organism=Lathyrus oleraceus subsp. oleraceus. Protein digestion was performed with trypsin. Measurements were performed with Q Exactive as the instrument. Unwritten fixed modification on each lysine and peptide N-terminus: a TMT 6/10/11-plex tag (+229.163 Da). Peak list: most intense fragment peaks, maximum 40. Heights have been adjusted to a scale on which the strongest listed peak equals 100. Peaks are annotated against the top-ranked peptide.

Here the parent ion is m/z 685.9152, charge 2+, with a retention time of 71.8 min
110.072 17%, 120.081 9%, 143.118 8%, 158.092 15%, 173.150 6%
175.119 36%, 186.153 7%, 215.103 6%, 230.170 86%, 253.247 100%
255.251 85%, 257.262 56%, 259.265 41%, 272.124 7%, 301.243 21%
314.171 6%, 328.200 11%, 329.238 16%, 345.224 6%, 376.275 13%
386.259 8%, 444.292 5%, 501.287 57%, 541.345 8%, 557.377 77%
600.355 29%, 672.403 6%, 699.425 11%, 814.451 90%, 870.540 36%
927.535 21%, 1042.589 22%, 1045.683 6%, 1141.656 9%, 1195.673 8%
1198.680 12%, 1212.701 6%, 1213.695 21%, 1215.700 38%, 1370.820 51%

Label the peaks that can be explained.
y1 175.12
y3 345.22
y4 444.29
y5 557.38
y6 672.40
y8 870.54
y10 1042.59
b1 329.24
b2 386.26
b3 501.29
b4 600.36
b5 699.43
b6 814.45
b7 927.54
y1-NH3 158.09
y3-NH3 328.20
a1 301.24
p 1370.82
DV internal 215.10
GDV internal 272.12
DVV internal 314.17
cleaved tag 230.17

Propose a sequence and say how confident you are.
#1 VGDVVDLVGLR: high